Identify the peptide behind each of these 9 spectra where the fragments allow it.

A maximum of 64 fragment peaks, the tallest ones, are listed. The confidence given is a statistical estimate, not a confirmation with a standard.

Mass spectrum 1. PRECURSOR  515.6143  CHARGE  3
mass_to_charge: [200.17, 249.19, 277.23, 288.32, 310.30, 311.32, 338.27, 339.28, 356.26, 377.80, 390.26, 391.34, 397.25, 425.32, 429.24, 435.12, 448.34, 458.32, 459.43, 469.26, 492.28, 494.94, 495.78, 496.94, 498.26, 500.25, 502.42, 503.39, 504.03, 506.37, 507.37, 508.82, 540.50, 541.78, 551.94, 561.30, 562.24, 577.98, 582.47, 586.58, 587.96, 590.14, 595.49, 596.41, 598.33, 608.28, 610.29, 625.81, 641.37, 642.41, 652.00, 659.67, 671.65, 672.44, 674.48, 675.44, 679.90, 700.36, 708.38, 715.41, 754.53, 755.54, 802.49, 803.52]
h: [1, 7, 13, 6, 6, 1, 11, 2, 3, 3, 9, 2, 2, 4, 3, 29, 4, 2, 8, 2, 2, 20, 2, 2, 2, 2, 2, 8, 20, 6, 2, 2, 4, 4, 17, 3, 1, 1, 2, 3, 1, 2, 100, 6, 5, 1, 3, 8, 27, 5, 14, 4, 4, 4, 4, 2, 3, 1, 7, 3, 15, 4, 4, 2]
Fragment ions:
b6 641.37
y4 504.03
y3 390.26
b8^2 429.24
y3 iso1 391.34
Rank 1: KKPSISTDSPNKDK
Chance of being right: 0.55
Also possible: nothing close

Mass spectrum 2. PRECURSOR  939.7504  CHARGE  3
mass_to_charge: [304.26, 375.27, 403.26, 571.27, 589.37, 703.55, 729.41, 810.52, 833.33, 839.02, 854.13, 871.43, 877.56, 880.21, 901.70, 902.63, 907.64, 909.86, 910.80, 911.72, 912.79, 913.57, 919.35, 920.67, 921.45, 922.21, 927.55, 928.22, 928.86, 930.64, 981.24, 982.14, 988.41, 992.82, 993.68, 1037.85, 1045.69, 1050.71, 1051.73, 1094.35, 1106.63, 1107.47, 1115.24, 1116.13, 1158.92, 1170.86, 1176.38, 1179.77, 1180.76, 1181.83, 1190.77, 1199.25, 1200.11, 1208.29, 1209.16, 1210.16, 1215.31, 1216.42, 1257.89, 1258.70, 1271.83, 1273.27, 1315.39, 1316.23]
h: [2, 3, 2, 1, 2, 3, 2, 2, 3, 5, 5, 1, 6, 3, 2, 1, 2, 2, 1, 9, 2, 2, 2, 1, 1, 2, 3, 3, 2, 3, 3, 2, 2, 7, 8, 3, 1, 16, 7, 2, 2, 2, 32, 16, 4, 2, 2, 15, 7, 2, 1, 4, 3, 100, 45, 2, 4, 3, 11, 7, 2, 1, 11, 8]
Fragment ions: nothing assigned
Rank 1: unassigned

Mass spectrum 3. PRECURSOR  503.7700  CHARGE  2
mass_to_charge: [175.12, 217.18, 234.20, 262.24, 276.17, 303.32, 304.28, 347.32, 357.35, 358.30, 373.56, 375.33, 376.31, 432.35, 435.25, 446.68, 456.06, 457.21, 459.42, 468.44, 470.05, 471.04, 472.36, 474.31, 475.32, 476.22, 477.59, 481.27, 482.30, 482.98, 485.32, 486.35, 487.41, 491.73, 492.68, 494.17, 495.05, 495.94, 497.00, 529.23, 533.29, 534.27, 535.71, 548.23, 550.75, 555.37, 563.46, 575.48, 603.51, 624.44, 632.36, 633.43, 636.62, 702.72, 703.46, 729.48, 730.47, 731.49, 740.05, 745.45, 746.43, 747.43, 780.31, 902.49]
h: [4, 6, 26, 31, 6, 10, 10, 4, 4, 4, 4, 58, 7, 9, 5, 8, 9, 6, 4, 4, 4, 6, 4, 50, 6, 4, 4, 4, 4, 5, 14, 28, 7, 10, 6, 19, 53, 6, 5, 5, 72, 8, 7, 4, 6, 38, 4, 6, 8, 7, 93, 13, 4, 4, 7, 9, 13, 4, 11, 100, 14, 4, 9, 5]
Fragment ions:
y6 745.45
y5 632.36
y4 533.29
b3 375.33
prec-H2O^2 495.05
b4 474.31
b2 262.24
a2 234.20
y6 iso1 746.43
y5 iso1 633.43
y3 432.35
y7^2 446.68
y4 iso1 534.27
b6 703.46
b3 iso1 376.31
b4 iso1 475.32
b5 575.48
b3-H2O 357.35
y1 175.12
a3 347.32
Rank 1: NFLVTQER
Chance of being right: 0.90
Also possible: nothing close

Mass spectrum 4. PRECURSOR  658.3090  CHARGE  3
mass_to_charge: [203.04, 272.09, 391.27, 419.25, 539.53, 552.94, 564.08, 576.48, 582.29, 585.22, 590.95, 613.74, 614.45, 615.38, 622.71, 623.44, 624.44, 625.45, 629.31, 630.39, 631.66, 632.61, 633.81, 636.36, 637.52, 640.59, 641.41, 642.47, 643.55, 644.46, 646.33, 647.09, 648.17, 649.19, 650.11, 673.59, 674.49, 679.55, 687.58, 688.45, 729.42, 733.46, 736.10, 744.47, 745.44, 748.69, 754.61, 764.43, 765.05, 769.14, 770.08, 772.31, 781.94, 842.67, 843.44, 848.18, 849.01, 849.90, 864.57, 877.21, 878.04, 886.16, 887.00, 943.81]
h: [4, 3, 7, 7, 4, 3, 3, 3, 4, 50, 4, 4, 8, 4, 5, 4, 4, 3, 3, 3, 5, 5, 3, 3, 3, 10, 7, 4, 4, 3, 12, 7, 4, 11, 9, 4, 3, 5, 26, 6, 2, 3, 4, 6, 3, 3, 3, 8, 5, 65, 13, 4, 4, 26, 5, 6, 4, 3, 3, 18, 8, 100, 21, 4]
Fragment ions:
y14^2 886.16
y12^2 769.14
y14-H2O^3 585.22
y13^2 842.67
y11^2 687.58
y14-H2O^2 877.21
b2 203.04
b3-H2O 272.09
Rank 1: SDSFYFVEDQLIMHNK
Chance of being right: 0.98
Also possible: nothing close

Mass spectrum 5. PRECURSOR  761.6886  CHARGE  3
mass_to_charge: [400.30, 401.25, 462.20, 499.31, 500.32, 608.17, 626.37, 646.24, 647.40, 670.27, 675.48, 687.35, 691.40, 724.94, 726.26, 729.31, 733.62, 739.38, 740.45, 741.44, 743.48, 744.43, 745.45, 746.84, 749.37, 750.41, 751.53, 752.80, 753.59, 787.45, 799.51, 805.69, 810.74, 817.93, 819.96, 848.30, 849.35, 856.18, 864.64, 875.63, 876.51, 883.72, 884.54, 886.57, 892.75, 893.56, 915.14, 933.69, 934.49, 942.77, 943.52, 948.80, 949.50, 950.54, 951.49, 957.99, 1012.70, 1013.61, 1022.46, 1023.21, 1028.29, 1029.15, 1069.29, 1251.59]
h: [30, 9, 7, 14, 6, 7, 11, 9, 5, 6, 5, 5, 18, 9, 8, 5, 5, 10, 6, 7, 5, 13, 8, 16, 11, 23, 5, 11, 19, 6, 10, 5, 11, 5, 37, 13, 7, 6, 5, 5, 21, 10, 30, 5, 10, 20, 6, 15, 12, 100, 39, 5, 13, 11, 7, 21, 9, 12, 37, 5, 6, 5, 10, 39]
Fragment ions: nothing assigned
Rank 1: unidentified

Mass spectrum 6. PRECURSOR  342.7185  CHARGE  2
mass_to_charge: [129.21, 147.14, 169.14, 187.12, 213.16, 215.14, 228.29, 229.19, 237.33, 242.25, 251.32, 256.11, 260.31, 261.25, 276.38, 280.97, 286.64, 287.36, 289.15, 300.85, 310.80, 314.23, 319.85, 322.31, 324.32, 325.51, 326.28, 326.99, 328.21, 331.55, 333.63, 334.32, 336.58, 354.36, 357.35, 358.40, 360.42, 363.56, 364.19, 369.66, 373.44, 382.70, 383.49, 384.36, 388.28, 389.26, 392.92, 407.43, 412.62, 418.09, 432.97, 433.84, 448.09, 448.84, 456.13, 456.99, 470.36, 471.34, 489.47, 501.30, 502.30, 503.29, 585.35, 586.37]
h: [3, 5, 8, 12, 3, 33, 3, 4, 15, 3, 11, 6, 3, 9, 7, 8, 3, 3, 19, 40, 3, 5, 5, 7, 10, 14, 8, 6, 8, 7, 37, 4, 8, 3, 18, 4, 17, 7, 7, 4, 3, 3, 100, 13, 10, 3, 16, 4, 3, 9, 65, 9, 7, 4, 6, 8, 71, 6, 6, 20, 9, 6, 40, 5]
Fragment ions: nothing assigned
Rank 1: no peptide assigned

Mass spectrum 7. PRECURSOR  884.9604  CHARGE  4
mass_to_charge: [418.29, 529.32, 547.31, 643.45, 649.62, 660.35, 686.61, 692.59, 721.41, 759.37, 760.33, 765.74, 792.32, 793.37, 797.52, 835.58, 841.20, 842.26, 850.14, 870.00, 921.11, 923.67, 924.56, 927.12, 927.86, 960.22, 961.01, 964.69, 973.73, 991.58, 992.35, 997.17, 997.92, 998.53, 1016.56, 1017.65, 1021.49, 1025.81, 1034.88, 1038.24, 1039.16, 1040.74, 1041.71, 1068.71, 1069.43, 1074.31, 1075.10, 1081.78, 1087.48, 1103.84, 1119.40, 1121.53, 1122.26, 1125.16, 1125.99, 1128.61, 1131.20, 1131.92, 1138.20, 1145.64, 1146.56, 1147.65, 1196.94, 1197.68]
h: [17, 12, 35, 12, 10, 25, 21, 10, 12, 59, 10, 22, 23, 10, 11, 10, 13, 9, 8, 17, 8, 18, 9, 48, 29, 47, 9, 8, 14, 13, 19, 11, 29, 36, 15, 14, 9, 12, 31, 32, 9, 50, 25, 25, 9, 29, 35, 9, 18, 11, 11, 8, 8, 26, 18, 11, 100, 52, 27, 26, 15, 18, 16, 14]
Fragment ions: nothing assigned
Rank 1: no reliable match

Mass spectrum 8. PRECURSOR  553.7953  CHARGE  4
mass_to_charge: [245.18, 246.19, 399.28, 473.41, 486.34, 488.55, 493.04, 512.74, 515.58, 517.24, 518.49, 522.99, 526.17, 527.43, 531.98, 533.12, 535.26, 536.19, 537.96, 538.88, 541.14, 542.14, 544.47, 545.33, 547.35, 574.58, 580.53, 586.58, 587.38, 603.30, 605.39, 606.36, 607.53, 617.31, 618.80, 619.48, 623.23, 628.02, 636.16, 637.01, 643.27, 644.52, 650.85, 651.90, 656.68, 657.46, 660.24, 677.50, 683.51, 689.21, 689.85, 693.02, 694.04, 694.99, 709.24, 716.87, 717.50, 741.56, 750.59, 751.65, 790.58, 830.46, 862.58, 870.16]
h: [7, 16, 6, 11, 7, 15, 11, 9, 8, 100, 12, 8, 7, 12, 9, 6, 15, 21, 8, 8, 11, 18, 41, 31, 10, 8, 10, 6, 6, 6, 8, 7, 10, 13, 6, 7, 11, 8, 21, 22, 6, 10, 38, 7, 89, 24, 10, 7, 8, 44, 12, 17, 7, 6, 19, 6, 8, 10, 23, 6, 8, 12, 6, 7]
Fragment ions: nothing assigned
Rank 1: no reliable match

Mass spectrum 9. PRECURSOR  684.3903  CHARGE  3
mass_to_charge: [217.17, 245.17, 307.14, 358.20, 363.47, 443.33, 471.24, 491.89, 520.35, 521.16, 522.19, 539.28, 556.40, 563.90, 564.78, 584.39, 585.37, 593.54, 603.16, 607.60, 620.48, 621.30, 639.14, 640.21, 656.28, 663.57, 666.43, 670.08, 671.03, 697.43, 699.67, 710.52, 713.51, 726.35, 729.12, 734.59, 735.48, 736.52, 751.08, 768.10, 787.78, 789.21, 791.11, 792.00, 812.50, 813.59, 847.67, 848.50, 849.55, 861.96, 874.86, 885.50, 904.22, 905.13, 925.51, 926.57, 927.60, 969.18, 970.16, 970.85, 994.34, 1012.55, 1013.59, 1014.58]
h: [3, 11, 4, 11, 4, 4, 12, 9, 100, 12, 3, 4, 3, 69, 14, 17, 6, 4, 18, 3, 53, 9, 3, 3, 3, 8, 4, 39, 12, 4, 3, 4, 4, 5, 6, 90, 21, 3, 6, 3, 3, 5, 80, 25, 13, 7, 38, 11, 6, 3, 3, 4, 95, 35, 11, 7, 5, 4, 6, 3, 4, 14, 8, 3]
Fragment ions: nothing assigned
Rank 1: unassigned

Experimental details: Taxonomy: Magallana gigas. Proteolytic enzyme: trypsin. Expect fragment mass errors of up to 0.5 m/z.